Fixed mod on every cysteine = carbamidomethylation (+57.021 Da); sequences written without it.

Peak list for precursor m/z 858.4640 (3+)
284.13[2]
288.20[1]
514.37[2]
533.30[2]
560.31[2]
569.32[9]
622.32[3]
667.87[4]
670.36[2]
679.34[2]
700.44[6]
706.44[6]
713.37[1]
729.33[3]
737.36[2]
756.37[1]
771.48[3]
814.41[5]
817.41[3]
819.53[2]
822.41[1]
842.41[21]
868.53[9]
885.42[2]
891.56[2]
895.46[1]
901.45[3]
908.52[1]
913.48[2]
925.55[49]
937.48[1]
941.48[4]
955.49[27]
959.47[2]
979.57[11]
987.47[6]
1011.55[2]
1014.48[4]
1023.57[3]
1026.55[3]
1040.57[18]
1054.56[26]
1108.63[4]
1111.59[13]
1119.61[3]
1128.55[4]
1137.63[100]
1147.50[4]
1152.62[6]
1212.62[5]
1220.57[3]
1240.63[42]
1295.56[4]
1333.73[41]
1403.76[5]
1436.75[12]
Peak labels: y_11 at 1137.63; y_9 at 925.55; b_11 at 1240.63; b_8 at 955.49; b_9 at 1054.56; b_7 at 842.41; y_10 at 1040.57; b_10 at 1111.59; b_13 at 1436.75; y_11++ at 569.32; y_8 at 868.53; y_6 at 700.44; a_7 at 814.41; b_5 at 622.32; y_11-H2O at 1119.61; y_11-H2O++ at 560.31; b_6 at 679.34; y_4 at 514.37; int(GEP) at 284.13; b_18++ at 937.48; y_2 at 288.20; y_9-NH3 at 908.52
Putative IDs:
  LIEHEGYLVGEPVPDGPAGELLLR	99%
Elemental formula: C117H185N29O36; Theoretical neutral mass: 2572.3537 Da; Precursor mass error: +6.4 ppm; Intensity explained: 70%; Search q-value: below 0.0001; From protein: DNA replication licensing factor MCM6 (BN1205_069990, A0A125YGJ7); Organism: Toxoplasma gondii; Stretches of unproven order: L1-E5, P12-V13, P17-A18, G19-E20, L23-R24

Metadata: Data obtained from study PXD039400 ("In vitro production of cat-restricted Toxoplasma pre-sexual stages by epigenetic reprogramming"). The study's record names Homo sapiens and Toxoplasma gondii RH. Conditions of this sample: strain: RH AP2XII-1 mAID / AP2XI-2 mAID; material: infected human foreskin fibroblast cells; genotype: AP2XII-1 and AP2XI-2 conditional double knockdown (auxin-inducible degron); treatment: indole-3-acetic acid (AP2 depletion); time: 48 h; medium: DMEM with 10% fetal bovine serum. The proteins were cleaved with trypsin. MS used: Q Exactive HF.